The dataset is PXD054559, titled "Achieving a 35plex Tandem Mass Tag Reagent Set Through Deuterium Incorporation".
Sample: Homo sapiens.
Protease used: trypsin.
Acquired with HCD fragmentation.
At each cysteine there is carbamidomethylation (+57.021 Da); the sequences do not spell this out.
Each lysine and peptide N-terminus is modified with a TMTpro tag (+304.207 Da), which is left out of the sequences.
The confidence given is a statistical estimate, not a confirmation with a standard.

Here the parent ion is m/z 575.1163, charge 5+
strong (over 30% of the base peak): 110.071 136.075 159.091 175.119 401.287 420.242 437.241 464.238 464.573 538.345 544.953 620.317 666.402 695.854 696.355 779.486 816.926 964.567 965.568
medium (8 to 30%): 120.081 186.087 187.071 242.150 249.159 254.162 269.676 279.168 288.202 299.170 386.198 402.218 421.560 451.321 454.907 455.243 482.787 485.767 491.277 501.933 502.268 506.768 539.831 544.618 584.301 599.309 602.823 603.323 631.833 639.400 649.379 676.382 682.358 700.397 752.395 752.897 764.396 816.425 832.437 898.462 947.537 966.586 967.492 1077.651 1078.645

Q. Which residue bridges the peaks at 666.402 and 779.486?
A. The match is leucine or isoleucine (L/I): gap 113.084, residue mass 113.084.

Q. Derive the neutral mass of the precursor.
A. In daltons, 2870.545, from (m/z − 1.00728) × 5.

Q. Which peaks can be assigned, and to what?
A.
175.12: y(1)+ +R
288.20: y(2)+ +L
401.29: y(3)+ +I
538.35: y(4)+ +H
269.68: y(4)++
666.40: y(5)+ +Q
779.49: y(6)+ +I
964.57: y(8)+ +GQ
482.79: y(8)++
1077.65: y(9)+ +L
420.24: b(1)+ +D
491.28: b(2)+ +A
620.32: b(3)+ +E
437.24: b(5)++ +PR
485.77: b(6)++ +P
602.82: b(8)++ +PH
402.22: b(8)+++
695.85: b(10)++ +GE
464.24: b(10)+++
752.40: b(11)++ +L
501.93: b(11)+++
816.43: b(12)++ +Q
544.62: b(12)+++
649.38: y(5)-NH3+
947.54: y(8)-NH3+
676.38: y(11)-NH3++
186.09: internal GQ
187.07: internal GE
242.15: internal LQ
254.16: internal PR
299.17: internal LGQ
110.07: immonium H
136.08: immonium Y
502.27: b(11)+++ iso1
603.32: b(8)++ iso1
696.36: b(10)++ iso1
752.90: b(11)++ iso1
965.57: y(8)+ iso1
1078.65: y(9)+ iso1

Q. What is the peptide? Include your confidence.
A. DAEPRPPHGELQYLGQIQHILR - high

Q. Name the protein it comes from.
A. Thymidylate synthase (TYMS, P04818), residues 21 to 42.

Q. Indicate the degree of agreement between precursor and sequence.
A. Error -0.9 ppm vs. calculated m/z 575.1168.

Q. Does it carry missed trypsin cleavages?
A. Zero missed sites.

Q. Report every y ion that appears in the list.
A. y1, y2, y3, y4, y5, y6, y8 and y9.